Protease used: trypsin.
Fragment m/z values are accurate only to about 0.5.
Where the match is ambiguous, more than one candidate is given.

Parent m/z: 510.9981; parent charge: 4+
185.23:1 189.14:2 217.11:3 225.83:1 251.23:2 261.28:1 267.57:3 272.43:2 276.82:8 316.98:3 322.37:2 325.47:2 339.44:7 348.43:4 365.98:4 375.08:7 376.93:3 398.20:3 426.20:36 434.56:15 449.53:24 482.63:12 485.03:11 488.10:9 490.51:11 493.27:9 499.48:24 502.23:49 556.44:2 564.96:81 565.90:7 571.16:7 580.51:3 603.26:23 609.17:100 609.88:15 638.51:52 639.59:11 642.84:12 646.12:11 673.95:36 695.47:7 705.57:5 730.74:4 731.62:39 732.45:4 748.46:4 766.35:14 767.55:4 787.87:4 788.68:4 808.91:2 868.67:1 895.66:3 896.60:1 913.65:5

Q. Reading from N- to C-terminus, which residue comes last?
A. R = arginine.

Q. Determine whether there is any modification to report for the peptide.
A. Yes. Modification(s): a heavy SILAC label on K4 and a heavy SILAC label on R16.

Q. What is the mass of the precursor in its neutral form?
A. The expression (m/z − 1.00728) × 4 evaluates to 2039.963 Da.

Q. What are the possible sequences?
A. DTNK[Label:13C(6)15N(2)]IDAFMEHVFYHR[Label:13C(6)15N(4)] (firm)

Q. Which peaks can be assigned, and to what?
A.
ion	m/z
y14(3+)	609.17
y8(2+)	564.96
y9(2+)	638.51
y11(2+)	731.62
y9(3+)	426.20
y10(2+)	673.95
y7(2+)	499.48
y10(3+)	449.53
y6(2+)	434.56
b7	766.35
y15(3+)	642.84
y3	485.03
y11(3+)	488.10
b6	695.47
b12(2+)	705.57
b7 13C	767.55
b7-H2O	748.46
y12(2+)	787.87
b2	217.11

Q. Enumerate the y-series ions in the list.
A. y3, y6, y7, y8, y9, y10, y11, y12, y14 and y15.

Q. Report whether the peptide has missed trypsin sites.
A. Missed sites: 0.

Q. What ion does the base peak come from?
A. The peak at m/z 609.17 is the ion y14(3+), which here means the last 14 residues (NKIDAFMEHVFYHR), charge 3+.

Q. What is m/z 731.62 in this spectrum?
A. m/z 731.62 is assigned as y11(2+), that is, the last 11 residues (DAFMEHVFYHR), charge 2+.